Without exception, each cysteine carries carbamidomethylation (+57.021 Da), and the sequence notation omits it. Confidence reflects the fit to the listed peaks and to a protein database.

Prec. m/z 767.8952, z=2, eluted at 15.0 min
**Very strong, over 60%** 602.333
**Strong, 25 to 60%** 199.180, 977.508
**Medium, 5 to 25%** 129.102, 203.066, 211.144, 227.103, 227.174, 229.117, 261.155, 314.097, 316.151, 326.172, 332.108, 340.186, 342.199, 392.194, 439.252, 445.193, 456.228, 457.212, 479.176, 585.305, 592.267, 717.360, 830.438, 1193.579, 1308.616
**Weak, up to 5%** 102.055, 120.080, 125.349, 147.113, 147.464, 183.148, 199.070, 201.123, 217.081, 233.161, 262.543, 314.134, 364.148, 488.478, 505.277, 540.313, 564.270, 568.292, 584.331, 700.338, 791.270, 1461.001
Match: LLDSEFIDPLMNK (confident, 99%)
Calculated monoisotopic mass: 1533.7749 Da | Measured neutral mass: 1533.776 Da
Marked peaks: {"147.113": "y1", "261.155": "y2", "392.194": "y3", "505.277": "y4", "602.333": "y5", "717.360": "y6", "830.438": "y7", "977.508": "y8", "1193.579": "y10", "1308.616": "y11", "227.174": "b2", "342.199": "b3", "129.102": "y1-H2O", "585.305": "y5-NH3", "700.338": "y6-NH3", "199.180": "a2", "183.148": "internal-PL-CO", "199.070": "internal-SE-H2O", "201.123": "internal-LD-CO", "203.066": "internal-DS", "211.144": "internal-PL", "217.081": "internal-SE", "229.117": "internal-LD", "314.097": "internal-DSE-H2O", "316.151": "internal-LDS", "326.172": "internal-IDP", "332.108": "internal-DSE", "364.148": "internal-SEF", "439.252": "internal-IDPL", "445.193": "internal-LDSE", "456.228": "internal-PLMN", "457.212": "internal-DPLM", "479.176": "internal-DSEF", "102.055": "immonium E", "120.080": "immonium F"}

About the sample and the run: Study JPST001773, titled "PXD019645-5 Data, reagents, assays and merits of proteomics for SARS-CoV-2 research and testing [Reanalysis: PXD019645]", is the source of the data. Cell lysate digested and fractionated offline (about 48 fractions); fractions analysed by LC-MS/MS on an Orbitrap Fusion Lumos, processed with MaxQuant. Proteolysis was carried out with trypsin. Measurements were performed with Orbitrap Fusion Lumos as the instrument.